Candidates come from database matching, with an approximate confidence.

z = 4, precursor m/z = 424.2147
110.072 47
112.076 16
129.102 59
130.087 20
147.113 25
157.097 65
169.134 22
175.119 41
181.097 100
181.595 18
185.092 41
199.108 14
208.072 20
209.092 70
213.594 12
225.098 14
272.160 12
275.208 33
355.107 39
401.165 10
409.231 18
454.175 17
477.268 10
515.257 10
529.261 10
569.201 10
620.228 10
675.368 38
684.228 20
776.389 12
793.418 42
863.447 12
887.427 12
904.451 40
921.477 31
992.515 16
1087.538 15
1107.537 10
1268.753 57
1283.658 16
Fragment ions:
110.072: H immonium
129.102: y1-H2O
130.087: y1-NH3
147.113: y1
199.108: a2
209.092: b2-H2O
275.208: y2
401.165: int(PTSD)
477.268: y4
529.261: int(PTSDK)
675.368: y6
863.447: y8
1087.538: y10
1283.658: y12
Call: EPPSPVSHSTPTSDKK
Conf.: highly likely, 90%
Could also be: nothing close
PTMs: none
Formula: C72H116N20O27
Calculated monoisotopic mass: 1692.8319 Da
Share of listed intensity explained: 35%
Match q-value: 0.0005
Precursor neutral mass: 1692.830 Da
Order not shown by the fragments: E1-S4, P5-V6, S7-H8, S9-T10, P11-T12, S13-D14

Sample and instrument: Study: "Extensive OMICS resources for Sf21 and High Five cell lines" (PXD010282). Species in the dataset: Spodoptera frugiperda and Trichoplusia ni. The sample: strain: Sf21; material: cells; extract: tryptic peptides, high pH reversed-phase prefractionated; method: MaxQuant Andromeda peak list, HCD FTMS. Proteolytic enzyme: trypsin. These are deconvoluted peaks, so an ion of higher charge, the precursor included, can appear at its 1+ m/z.